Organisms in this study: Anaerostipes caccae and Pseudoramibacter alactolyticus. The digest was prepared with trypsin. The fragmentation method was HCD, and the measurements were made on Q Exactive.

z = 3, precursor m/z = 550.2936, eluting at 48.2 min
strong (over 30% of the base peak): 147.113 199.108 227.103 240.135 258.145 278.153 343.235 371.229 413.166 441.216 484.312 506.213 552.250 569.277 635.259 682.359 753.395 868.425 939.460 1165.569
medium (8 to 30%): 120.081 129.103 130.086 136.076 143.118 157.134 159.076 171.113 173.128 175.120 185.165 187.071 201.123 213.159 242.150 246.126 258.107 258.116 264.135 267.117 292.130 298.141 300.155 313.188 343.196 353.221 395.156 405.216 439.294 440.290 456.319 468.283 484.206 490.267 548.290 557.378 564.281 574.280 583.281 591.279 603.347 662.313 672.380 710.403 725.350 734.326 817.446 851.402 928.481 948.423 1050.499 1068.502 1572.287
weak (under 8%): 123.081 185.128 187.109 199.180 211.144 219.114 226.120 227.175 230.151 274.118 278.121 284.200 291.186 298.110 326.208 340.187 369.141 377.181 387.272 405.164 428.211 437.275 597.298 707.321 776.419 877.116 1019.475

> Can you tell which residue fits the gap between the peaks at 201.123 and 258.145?
The difference is 57.022, which corresponds to glycine (G), residue mass 57.021.

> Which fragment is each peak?
m/z 147.113: y1
m/z 278.153: y2
m/z 441.216: y3
m/z 569.277: y4
m/z 682.359: y5
m/z 753.395: y6
m/z 868.425: y7
m/z 939.460: y8
m/z 1068.502: y9
m/z 583.281: y10^2
m/z 201.123: b2
m/z 258.145: b3
m/z 371.229: b4
m/z 484.312: b5
m/z 710.403: b7
m/z 129.103: y1-H2O
m/z 130.086: y1-NH3
m/z 552.250: y4-NH3
m/z 851.402: y7-NH3
m/z 1050.499: y9-H2O
m/z 574.280: y10-H2O^2
m/z 240.135: b3-H2O
m/z 353.221: b4-H2O
m/z 173.128: a2
m/z 230.151: a3
m/z 343.235: a4
m/z 456.319: a5
m/z 143.118: internal GI-CO
m/z 157.134: internal AI-CO
m/z 159.076: internal AD-CO
m/z 171.113: internal GI
m/z 185.128: internal AI
m/z 187.071: internal AD
m/z 199.108: internal PE-CO
m/z 199.180: internal II-CO
m/z 211.144: internal IP
m/z 227.103: internal PE
m/z 227.175: internal II
m/z 242.150: internal IQ
m/z 258.107: internal ADA
m/z 264.135: internal QY-CO
m/z 292.130: internal QY
m/z 298.141: internal PEA
m/z 300.155: internal DAI
m/z 313.188: internal AIQ
m/z 340.187: internal IPE
m/z 405.216: internal IQY
m/z 413.166: internal PEAD
m/z 428.211: internal DAIQ
m/z 484.206: internal PEADA
m/z 136.076: imm. Y

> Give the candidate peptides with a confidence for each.
LSGIIPEADAIQYMK
Confidence in the match: very strong
Not ruled out: none found

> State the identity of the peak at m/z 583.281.
The ion y10^2 accounts for m/z 583.281: the last 10 residues (PEADAIQYMK), charge 2+.

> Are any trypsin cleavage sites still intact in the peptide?
No site was missed.

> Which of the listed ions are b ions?
b2, b3, b4, b5 and b7.

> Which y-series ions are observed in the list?
y1, y2, y3, y4, y5, y6, y7, y8, y9 and y10.